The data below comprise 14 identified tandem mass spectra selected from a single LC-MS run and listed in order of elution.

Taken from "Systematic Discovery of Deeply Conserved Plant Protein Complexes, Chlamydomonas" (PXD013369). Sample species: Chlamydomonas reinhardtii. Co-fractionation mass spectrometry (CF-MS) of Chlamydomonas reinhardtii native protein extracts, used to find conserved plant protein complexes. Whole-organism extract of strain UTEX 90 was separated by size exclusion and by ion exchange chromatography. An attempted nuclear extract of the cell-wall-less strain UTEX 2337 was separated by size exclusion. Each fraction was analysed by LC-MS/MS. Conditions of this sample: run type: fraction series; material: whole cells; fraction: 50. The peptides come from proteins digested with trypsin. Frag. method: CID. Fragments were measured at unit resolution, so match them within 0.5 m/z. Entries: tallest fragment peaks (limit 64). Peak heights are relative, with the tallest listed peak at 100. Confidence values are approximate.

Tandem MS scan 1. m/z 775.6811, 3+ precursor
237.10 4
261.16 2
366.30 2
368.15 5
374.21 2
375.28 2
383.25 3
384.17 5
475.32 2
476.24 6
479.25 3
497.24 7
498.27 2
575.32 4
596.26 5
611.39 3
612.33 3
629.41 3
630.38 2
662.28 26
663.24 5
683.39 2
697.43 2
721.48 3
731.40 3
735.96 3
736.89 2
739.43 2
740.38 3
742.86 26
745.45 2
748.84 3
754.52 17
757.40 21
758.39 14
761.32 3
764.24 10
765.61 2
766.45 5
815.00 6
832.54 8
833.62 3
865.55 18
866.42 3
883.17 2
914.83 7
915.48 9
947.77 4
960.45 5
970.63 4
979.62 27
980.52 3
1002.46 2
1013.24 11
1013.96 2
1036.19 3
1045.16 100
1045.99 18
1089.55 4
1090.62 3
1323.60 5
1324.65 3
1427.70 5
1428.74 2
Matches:
  VHMEVTSAM(ox)PHEAQVPEC(cam)EK (99%)
Mods: oxidation on M9 and carbamidomethylation on C18
Intensity explained: 60%
From protein: Apple domain-containing protein (CHLRE_09g397623v5, A0A2K3DEP4)
Species: Chlamydomonas reinhardtii
Residues the ladder does not order: S7-A8, P10-H11, A13-Q14, P16-K20
Marked peaks: 237.10 = b(2), 368.15 = b(3), 479.25 = b(4)-H2O, 497.24 = b(4), 498.27 = b(4) isotope, 596.26 = b(5), 662.28 = y(5), 663.24 = y(5) isotope, 683.39 = b(12)++, 697.43 = b(6), 735.96 = y(12)++, 742.86 = y(19)+++, 761.32 = y(6), 766.45 = b(7)-H2O, 815.00 = y(14)++, 832.54 = b(15)++, 865.55 = y(15)++, 914.83 = y(16)++, 960.45 = y(8), 979.62 = y(17)++, 1002.46 = b(9), 1045.16 = y(18)++, 1089.55 = y(9), 1090.62 = y(9) isotope, 1323.60 = y(11), 1324.65 = y(11) isotope

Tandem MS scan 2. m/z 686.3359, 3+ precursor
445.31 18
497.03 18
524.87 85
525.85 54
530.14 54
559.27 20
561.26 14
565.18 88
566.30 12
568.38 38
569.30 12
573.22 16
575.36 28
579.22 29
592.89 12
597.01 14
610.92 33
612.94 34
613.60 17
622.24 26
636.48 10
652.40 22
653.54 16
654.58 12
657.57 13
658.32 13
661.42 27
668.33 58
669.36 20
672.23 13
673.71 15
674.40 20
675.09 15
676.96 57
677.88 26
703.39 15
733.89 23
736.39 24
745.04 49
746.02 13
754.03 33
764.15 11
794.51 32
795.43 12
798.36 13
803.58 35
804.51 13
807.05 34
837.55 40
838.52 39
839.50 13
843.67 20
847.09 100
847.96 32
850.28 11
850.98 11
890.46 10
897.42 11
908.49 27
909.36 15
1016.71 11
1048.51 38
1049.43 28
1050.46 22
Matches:
  SDPGHTDLQVVATYQSPNK (99%)
Mods: none
Intensity explained: 17%
From protein: methylated diphthine methylhydrolase (CHLRE_10g434300v5, A0A2K3DA27)
Species: Chlamydomonas reinhardtii
Residues the ladder does not order: S1-D7, L8-V11, S16-K19
Marked peaks: 445.31 = y(4), 573.22 = y(5), 575.36 = b(11)++, 610.92 = b(12)++, 661.42 = b(13)++, 674.40 = y(12)++, 736.39 = y(6), 807.05 = b(15)++, 837.55 = y(7), 908.49 = y(8), 909.36 = y(8) isotope

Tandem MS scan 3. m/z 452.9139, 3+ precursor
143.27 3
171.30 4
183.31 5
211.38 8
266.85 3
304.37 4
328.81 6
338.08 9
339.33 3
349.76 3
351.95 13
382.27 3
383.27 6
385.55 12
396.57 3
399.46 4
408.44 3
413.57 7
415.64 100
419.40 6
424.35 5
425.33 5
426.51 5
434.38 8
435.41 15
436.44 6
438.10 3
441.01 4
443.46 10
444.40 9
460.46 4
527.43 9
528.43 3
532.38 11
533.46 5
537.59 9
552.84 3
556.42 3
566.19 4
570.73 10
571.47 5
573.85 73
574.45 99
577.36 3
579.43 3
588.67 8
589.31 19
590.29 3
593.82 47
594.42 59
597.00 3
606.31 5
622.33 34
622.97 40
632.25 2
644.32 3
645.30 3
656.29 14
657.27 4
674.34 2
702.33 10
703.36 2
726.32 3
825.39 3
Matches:
  AVLTHGFVLDER (90%)
Mods: none
Intensity explained: 11%
From protein: isoleucine--tRNA ligase (CHLRE_16g689871v5, A0A2K3CW82)
Species: Chlamydomonas reinhardtii
Residues the ladder does not order: A1-V2, T4-G6, L9-D10, E11-R12
Marked peaks: 527.43 = b(10)++, 532.38 = y(4), 537.59 = y(9)++, 579.43 = b(6), 593.82 = y(10)++, 726.32 = b(7), 825.39 = b(8)

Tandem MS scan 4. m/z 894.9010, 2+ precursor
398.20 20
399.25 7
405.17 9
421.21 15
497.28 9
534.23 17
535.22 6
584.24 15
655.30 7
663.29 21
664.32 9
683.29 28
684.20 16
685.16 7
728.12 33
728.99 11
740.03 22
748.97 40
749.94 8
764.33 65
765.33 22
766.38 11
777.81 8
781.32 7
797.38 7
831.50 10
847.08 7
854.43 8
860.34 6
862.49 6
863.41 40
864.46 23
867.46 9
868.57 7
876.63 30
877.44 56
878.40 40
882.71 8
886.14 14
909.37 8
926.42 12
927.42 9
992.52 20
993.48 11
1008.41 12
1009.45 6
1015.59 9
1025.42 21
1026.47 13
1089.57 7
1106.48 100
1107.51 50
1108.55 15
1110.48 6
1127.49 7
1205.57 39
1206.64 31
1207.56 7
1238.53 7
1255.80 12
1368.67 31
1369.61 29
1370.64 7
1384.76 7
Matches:
  YEQYVNEVTEEETR (99%)
Mods: none
Intensity explained: 67%
From protein: MEKHLA domain-containing protein (CHLRE_17g721650v5, A0A2K3CQC0)
Species: Chlamydomonas reinhardtii
Residues the ladder does not order: Y1-E2, E12-R14
Marked peaks: 405.17 = y(3), 421.21 = b(3), 534.23 = y(4), 535.22 = y(4) isotope, 584.24 = b(4), 655.30 = a(5), 663.29 = y(5), 664.32 = y(5) isotope, 683.29 = b(5), 684.20 = b(5) isotope, 740.03 = y(12)-H2O++, 748.97 = y(12)++, 764.33 = y(6), 765.33 = y(6) isotope, 797.38 = b(6), 863.41 = y(7), 864.46 = y(7) isotope, 886.14 = p-H2O++, 909.37 = b(7)-NH3, 926.42 = b(7), 992.52 = y(8), 993.48 = y(8) isotope, 1008.41 = b(8)-NH3, 1009.45 = b(8)-NH3 isotope, 1025.42 = b(8), 1026.47 = b(8) isotope, 1089.57 = y(9)-NH3, 1106.48 = y(9), 1107.51 = y(9) isotope, 1205.57 = y(10), 1206.64 = y(10) isotope, 1238.53 = b(10)-NH3, 1368.67 = y(11), 1369.61 = y(11) isotope, 1384.76 = b(11)

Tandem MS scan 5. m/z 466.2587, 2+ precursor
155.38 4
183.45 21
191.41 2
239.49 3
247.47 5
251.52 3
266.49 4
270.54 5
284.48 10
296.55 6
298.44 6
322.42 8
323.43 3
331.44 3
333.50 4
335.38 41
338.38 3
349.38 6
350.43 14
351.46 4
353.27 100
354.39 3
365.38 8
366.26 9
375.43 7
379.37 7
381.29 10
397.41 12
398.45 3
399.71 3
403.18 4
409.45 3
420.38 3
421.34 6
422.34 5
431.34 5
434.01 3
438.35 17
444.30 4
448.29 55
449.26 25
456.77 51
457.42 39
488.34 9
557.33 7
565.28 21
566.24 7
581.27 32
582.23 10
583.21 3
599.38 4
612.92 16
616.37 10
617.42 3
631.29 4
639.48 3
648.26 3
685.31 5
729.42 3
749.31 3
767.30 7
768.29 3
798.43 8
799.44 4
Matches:
  DSLQLKLD (90%)
Mods: none
Intensity explained: 17%
From protein: Proteasome subunit beta (CHLRE_26g756797v5, A0A2K3CN11)
Species: Chlamydomonas reinhardtii
Residues the ladder does not order: D1-S2
Marked peaks: 365.38 = y(6)++, 375.43 = y(3), 444.30 = b(4), 456.77 = p-H2O++, 488.34 = y(4), 557.33 = b(5), 599.38 = y(5)-NH3, 616.37 = y(5), 617.42 = y(5) isotope, 685.31 = b(6), 729.42 = y(6), 798.43 = b(7)

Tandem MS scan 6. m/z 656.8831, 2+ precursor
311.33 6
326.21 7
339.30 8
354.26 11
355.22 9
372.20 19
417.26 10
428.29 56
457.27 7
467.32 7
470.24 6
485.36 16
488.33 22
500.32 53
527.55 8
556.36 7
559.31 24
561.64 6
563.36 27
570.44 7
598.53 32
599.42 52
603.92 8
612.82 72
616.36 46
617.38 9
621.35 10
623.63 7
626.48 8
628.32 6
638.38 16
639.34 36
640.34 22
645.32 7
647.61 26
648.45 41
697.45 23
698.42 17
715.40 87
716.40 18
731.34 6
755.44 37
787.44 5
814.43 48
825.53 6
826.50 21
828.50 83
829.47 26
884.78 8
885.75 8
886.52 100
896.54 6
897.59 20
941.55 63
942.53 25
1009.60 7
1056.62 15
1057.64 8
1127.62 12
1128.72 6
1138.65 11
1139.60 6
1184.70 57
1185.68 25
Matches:
  KGADILVQALER (99%)
Mods: none
Intensity explained: 43%
Residues the ladder does not order: none
Marked peaks: 354.26 = b(4)-H2O, 372.20 = b(4), 417.26 = y(3), 457.27 = a(5), 467.32 = b(5)-H2O, 470.24 = y(4)-H2O, 485.36 = b(5), 488.33 = y(4), 616.36 = y(5), 617.38 = y(5) isotope, 697.45 = b(7), 715.40 = y(6), 716.40 = y(6) isotope, 825.53 = b(8), 828.50 = y(7), 829.47 = y(7) isotope, 896.54 = b(9), 941.55 = y(8), 942.53 = y(8) isotope, 1009.60 = b(10), 1056.62 = y(9), 1057.64 = y(9) isotope, 1127.62 = y(10), 1128.72 = y(10) isotope, 1138.65 = b(11), 1139.60 = b(11) isotope, 1184.70 = y(11), 1185.68 = y(11) isotope

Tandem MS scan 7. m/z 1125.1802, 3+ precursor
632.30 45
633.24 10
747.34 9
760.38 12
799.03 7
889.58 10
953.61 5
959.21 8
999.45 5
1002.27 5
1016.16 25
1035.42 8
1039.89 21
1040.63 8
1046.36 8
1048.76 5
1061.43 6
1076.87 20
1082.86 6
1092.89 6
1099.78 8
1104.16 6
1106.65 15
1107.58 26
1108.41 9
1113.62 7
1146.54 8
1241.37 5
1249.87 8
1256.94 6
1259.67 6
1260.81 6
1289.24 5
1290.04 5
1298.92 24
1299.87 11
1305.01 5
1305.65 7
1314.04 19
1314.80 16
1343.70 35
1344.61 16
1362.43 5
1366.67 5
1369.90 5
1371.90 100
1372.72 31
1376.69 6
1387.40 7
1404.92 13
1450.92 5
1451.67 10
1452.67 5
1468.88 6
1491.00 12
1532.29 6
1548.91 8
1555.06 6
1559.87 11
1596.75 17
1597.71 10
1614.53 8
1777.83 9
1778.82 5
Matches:
  KQHGDYFGIC(cam)VAGYPEAHPDGIVDDPEQMK (90%)
Mods: carbamidomethylation on C10
Intensity explained: 53%
From protein: methylenetetrahydrofolate reductase (NADH) (CHLRE_10g433600v5, A0A2K3DA10)
Species: Chlamydomonas reinhardtii
Residues the ladder does not order: K1-Q2, G4-D5, Y6-F7, G8-I9, C10-V11, G13-Y14, P15-H18, P19-V23, P26-Q28, M29-K30
Marked peaks: 632.30 = y(5), 633.24 = y(5) isotope, 747.34 = y(6), 889.58 = y(16)++, 999.45 = y(18)++, 1016.16 = b(18)++, 1035.42 = y(19)++, 1039.89 = y(28)+++, 1046.36 = b(9), 1249.87 = y(23)++, 1256.94 = b(23)++, 1305.65 = b(11), 1314.04 = b(24)++ or y(24)-H2O++, 1343.70 = y(12), 1344.61 = y(12) isotope, 1371.90 = b(25)++, 1376.69 = b(12), 1404.92 = y(25)++, 1491.00 = y(27)++, 1548.91 = b(28)++, 1596.75 = b(14), 1597.71 = b(14) isotope, 1777.83 = y(16), 1778.82 = y(16) isotope

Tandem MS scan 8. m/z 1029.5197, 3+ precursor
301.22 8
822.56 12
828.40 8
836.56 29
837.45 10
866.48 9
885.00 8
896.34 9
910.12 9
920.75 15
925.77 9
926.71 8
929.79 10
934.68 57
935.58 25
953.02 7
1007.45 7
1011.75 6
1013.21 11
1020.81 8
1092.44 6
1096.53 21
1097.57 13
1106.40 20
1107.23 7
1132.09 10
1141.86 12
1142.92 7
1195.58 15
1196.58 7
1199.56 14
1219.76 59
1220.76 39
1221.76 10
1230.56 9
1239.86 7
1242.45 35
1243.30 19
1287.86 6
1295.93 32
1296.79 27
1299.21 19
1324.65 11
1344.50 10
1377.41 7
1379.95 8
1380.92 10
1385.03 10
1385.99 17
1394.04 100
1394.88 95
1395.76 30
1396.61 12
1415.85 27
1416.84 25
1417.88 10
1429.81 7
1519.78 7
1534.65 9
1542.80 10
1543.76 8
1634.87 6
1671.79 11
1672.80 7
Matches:
  VMEMLSNAHTDTFGHPVPTPVTLNPVPGK (90%)
Mods: none
Intensity explained: 52%
Residues the ladder does not order: V1-M2, S6-N7, H9-G14, P18-N24, P27-K29
Marked peaks: 301.22 = y(3), 836.56 = b(15)++, 866.48 = y(25)+++, 885.00 = b(16)++, 910.12 = y(26)+++, 920.75 = y(18)-H2O++, 929.79 = y(18)++ or b(26)+++, 934.68 = b(17)++, 953.02 = y(27)+++, 1096.53 = b(10)-H2O, 1097.57 = b(10)-H2O isotope, 1106.40 = y(21)++, 1141.86 = y(22)++, 1219.76 = y(12), 1220.76 = y(12) isotope, 1242.45 = y(24)++, 1295.93 = b(24)++, 1344.50 = b(25)++, 1394.04 = b(26)++, 1415.85 = y(14), 1416.84 = y(14) isotope, 1534.65 = b(14), 1671.79 = b(15), 1672.80 = b(15) isotope

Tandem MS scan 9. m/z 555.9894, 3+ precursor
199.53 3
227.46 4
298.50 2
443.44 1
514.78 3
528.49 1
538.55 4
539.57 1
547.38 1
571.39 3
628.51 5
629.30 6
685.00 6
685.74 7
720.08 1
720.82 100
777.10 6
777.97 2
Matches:
  LLALDIIELPERDR (90%)
Mods: none
Intensity explained: 75%
From protein: Uncharacterized protein (CHLRE_17g717750v5, A8JIF2)
Species: Chlamydomonas reinhardtii
Residues the ladder does not order: D5-R14
Marked peaks: 628.51 = y(10)++, 685.00 = y(11)++, 720.82 = y(12)++, 777.10 = y(13)++

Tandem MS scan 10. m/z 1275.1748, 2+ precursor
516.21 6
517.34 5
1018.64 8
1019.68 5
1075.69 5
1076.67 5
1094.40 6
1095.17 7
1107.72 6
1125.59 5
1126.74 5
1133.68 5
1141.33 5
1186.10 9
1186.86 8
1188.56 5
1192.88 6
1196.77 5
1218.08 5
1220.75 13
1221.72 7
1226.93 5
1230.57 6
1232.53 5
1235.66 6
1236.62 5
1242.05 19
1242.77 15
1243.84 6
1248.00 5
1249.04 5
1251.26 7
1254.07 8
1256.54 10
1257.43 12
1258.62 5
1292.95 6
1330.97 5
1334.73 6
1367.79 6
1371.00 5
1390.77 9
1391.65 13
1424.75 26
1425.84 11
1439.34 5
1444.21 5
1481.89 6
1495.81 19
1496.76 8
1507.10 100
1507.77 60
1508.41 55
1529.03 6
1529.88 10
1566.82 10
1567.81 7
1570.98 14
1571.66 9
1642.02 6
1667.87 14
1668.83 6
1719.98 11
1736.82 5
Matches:
  ALIGAAGNTLTAAGFSDYSNLLGVPR (90%)
Mods: none
Intensity explained: 23%
From protein: VWFA domain-containing protein (CHLRE_09g401900v5, A0A2K3DCR6)
Species: Chlamydomonas reinhardtii
Residues the ladder does not order: A1-I3, G4-L10, Y18-R26
Marked peaks: 1018.64 = y(9), 1019.68 = y(9) isotope, 1107.72 = b(13)-H2O, 1125.59 = b(13), 1126.74 = y(23)++, 1133.68 = y(10), 1220.75 = y(11), 1221.72 = y(11) isotope, 1367.79 = y(12), 1424.75 = y(13), 1425.84 = y(13) isotope, 1495.81 = y(14), 1496.76 = y(14) isotope, 1566.82 = y(15), 1567.81 = y(15) isotope, 1667.87 = y(16), 1668.83 = y(16) isotope

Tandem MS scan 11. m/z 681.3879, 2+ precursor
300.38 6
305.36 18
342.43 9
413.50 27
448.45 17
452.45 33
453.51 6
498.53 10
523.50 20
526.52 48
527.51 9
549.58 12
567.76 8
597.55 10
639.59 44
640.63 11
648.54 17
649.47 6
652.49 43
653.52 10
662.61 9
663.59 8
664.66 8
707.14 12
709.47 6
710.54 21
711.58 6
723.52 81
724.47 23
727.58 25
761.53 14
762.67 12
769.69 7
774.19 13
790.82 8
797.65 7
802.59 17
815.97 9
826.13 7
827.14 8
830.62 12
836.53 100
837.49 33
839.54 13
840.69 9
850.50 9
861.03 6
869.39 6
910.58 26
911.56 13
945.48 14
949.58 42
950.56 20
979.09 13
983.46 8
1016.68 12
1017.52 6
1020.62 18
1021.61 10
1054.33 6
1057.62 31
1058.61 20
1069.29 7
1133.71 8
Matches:
  LDLAILAEAFSAK (99%)
Mods: none
Intensity explained: 70%
From protein: Uncharacterized protein (CHLRE_17g720450v5, A0A2K3CQA7)
Species: Chlamydomonas reinhardtii
Residues the ladder does not order: L1-D2, S11-K13
Marked peaks: 305.36 = y(3), 342.43 = b(3), 413.50 = b(4), 452.45 = y(4), 453.51 = y(4) isotope, 498.53 = a(5), 523.50 = y(5), 526.52 = b(5), 527.51 = b(5) isotope, 567.76 = y(11)++, 639.59 = b(6), 640.63 = b(6) isotope, 652.49 = y(6), 653.52 = y(6) isotope, 710.54 = b(7), 711.58 = b(7) isotope, 723.52 = y(7), 724.47 = y(7) isotope, 836.53 = y(8), 837.49 = y(8) isotope, 839.54 = b(8), 840.69 = b(8) isotope, 910.58 = b(9), 911.56 = b(9) isotope, 949.58 = y(9), 950.56 = y(9) isotope, 1020.62 = y(10), 1021.61 = y(10) isotope, 1057.62 = b(10), 1058.61 = b(10) isotope, 1133.71 = y(11)

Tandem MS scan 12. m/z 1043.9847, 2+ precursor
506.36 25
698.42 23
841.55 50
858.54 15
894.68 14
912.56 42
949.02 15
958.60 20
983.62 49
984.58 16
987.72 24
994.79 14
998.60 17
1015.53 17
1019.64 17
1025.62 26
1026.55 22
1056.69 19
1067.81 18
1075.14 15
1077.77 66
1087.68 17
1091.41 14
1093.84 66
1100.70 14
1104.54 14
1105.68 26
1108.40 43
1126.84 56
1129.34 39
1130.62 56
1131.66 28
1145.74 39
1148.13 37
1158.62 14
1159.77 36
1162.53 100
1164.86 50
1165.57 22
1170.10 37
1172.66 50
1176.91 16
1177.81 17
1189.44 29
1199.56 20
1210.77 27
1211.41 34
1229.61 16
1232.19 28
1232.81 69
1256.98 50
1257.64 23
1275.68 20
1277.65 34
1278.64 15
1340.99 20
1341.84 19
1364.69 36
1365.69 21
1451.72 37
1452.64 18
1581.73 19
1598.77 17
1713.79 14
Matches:
  LPYDFSSFFAAGYDSPFR (99%)
Mods: none
Intensity explained: 28%
From protein: SOUL heme-binding protein (CHLRE_06g299700v5, A0A2K3DQW1)
Species: Chlamydomonas reinhardtii
Residues the ladder does not order: P2-Y3, G12-D14, S15-R18
Marked peaks: 506.36 = y(4), 841.55 = y(7), 912.56 = y(8), 983.62 = y(9), 984.58 = y(9) isotope, 987.72 = y(17)++, 1104.54 = b(9), 1130.62 = y(10), 1131.66 = y(10) isotope, 1275.68 = a(12), 1277.65 = y(11), 1278.64 = y(11) isotope, 1364.69 = y(12), 1365.69 = y(12) isotope, 1451.72 = y(13), 1452.64 = y(13) isotope, 1581.73 = b(14), 1598.77 = y(14), 1713.79 = y(15)

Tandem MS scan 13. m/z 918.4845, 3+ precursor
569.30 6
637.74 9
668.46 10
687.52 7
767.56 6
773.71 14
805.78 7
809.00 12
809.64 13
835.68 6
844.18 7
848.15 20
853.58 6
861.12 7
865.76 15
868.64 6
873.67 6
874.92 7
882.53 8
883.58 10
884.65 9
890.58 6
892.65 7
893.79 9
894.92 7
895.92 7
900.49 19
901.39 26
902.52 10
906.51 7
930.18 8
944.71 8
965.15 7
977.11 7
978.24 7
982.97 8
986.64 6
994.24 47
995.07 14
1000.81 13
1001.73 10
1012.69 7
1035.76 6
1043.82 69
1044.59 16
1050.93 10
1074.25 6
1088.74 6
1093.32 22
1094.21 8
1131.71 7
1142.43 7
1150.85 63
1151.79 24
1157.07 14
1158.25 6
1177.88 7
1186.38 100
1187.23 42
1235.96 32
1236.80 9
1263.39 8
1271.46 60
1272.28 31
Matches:
  LVAVADVVEQLATAVADRAEAAADGATR (99%)
Mods: none
Intensity explained: 50%
From protein: Methyl-accepting transducer domain-containing protein (CHLRE_07g334900v5, A0A2K3DK43)
Species: Chlamydomonas reinhardtii
Residues the ladder does not order: L1-V2, E9-Q10, T13-A14, A16-D17, R18-R28
Marked peaks: 569.30 = b(6), 637.74 = y(13)++, 668.46 = b(7), 687.52 = y(14)++, 773.71 = y(16)++, 809.00 = y(17)++, 848.15 = y(26)+++, 865.76 = y(18)++, 994.24 = y(20)++, 1043.82 = y(21)++, 1088.74 = y(11), 1093.32 = y(22)++, 1150.85 = y(23)++, 1186.38 = y(24)++, 1235.96 = y(25)++, 1271.46 = y(26)++

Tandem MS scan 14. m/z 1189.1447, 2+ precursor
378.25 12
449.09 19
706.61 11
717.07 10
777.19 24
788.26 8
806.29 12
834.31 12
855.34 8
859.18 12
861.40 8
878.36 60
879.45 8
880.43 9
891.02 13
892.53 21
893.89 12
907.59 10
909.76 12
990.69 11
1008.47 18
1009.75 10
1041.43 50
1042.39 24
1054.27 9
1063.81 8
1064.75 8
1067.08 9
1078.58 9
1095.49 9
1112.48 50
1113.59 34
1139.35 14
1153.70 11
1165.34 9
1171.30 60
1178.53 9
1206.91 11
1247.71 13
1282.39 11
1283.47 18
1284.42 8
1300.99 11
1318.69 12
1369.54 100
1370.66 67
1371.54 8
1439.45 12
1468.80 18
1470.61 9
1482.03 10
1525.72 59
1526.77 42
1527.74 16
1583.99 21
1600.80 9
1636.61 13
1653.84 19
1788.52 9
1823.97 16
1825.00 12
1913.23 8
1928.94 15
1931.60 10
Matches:
  LLTLLGLQGVSVAAYTADAAAAC(cam)K (99%)
Mods: carbamidomethylation on C23
Intensity explained: 68%
From protein: Fe-assimilating protein 1 (h43, Q9LD42)
Species: Chlamydomonas reinhardtii
Residues the ladder does not order: L1-L5, G6-L7, V12-A13, A17-A20, A22-K24
Marked peaks: 378.25 = y(3), 449.09 = y(4), 706.61 = b(7)-H2O or y(7), 777.19 = y(8), 834.31 = b(8)-H2O, 861.40 = y(9)-NH3, 878.36 = y(9), 879.45 = y(9) isotope, 892.53 = b(9)-NH3, 909.76 = b(9), 990.69 = b(10)-H2O, 1008.47 = b(10), 1041.43 = y(10), 1042.39 = y(10) isotope, 1078.58 = b(11)-NH3, 1095.49 = b(11) or y(11)-NH3, 1112.48 = y(11), 1113.59 = y(11) isotope, 1247.71 = b(13)-H2O, 1282.39 = y(13), 1318.69 = b(14)-H2O, 1369.54 = y(14), 1370.66 = y(14) isotope, 1468.80 = y(15), 1525.72 = y(16), 1526.77 = y(16) isotope, 1583.99 = b(16)-NH3, 1600.80 = b(16), 1653.84 = y(17), 1823.97 = y(19), 1825.00 = y(19) isotope, 1928.94 = b(20)